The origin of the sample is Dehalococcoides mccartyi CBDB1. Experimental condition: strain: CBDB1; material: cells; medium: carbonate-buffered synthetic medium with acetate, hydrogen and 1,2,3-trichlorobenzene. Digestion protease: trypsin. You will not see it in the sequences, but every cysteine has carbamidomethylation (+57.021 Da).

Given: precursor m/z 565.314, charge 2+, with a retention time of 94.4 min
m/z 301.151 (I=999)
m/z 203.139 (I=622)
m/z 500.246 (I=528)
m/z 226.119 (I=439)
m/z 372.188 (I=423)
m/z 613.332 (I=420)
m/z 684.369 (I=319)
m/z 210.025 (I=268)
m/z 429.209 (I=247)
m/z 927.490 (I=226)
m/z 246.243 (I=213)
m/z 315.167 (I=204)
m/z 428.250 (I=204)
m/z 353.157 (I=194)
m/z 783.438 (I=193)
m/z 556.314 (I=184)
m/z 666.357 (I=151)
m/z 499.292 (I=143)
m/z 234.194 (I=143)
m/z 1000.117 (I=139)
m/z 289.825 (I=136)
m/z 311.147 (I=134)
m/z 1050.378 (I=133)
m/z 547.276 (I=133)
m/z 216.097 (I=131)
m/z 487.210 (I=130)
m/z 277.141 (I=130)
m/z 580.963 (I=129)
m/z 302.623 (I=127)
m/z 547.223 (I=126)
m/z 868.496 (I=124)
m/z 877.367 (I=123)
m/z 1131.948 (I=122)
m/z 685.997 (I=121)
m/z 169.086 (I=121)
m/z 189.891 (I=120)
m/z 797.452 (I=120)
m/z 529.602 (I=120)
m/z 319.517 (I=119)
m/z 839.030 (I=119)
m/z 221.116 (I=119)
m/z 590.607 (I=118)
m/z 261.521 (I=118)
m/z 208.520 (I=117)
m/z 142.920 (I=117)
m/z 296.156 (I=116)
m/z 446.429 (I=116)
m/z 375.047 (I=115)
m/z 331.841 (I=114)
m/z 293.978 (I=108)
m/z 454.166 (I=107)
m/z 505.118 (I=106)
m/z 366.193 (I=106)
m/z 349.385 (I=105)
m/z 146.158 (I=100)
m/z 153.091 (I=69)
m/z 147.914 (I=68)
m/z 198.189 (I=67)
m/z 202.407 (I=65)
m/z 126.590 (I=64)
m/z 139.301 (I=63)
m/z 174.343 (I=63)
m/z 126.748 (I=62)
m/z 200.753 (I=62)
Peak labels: 203.139 is y2 +LA; 301.151 is b3 +(carb)-TVG; 372.188 is b4 +A; 429.209 is b5 +G; 500.246 is b6 +A; 613.332 is b7 +I; 927.490 is b10 +SQV; 499.292 is y5-H2O; 868.496 is y10-H2O; 226.119 is b2-H2O; 556.314 is precursor-H2O^2+; 315.167 is int SQV; 428.250 is int ISQV
Top hit: (carb)-TVGAGAISQVLA
Reliability: highly likely, 90%
Modified residues: carbamylation on the N-terminus; Chemical formula: C48H84N14O17; Intensity explained: 43%; Bonds covered: 6 of 11; Protein match: Elongation factor Tu (tuf, Q3ZXX3); Position in protein: 389-400; Residues whose order the peaks leave open: T1-G3, S8-V10, L11-A12